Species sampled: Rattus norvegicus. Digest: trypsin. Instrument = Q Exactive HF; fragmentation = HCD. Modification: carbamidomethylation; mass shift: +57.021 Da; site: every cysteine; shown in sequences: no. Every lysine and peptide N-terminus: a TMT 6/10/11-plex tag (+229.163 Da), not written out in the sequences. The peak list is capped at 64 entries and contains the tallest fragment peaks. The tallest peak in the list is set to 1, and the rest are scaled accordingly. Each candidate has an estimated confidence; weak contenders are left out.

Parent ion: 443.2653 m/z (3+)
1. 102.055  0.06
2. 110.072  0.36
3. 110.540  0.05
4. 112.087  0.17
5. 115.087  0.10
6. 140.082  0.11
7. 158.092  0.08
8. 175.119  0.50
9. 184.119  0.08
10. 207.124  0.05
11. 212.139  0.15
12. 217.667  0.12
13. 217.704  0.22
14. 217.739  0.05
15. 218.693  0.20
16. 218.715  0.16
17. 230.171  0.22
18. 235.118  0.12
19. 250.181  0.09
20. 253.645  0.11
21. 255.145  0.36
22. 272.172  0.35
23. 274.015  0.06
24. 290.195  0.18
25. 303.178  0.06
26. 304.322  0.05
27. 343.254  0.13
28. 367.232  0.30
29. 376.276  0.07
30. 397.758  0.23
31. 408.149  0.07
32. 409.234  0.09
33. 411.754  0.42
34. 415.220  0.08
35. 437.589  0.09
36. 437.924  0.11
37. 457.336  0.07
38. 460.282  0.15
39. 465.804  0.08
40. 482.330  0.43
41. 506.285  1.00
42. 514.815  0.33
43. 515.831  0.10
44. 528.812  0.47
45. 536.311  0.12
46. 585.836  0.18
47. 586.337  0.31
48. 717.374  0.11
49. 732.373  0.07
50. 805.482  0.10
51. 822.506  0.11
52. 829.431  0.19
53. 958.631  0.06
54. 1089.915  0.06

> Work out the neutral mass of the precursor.
Result 1326.774 Da; calc: (m/z − 1.00728) × 3.

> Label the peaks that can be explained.
y1	175.119
y2	272.172
y3	409.234
y4	506.285
y4^2+	253.645
y6	732.373
y7	829.431
y7^2+	415.220
b1	343.254
b2^2+	250.181
b5	822.506
b5^2+	411.754
b6^2+	460.282
b7^2+	528.812
y1-NH3	158.092
y2-NH3	255.145
b2-NH3	482.330
b3-NH3^2+	290.195
b5-NH3	805.482
p-NH3^3+	437.589
internal-PH-CO	207.124
internal-PH	235.118
imm(E)	102.055
imm(H)	110.072
imm(R-NH3)	112.087
tag ion	230.171
p-NH3^3+ M+1	437.924

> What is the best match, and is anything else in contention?
#1 LRPPEPHPR (0.99)

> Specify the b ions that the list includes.
b1, b2, b5, b6 and b7.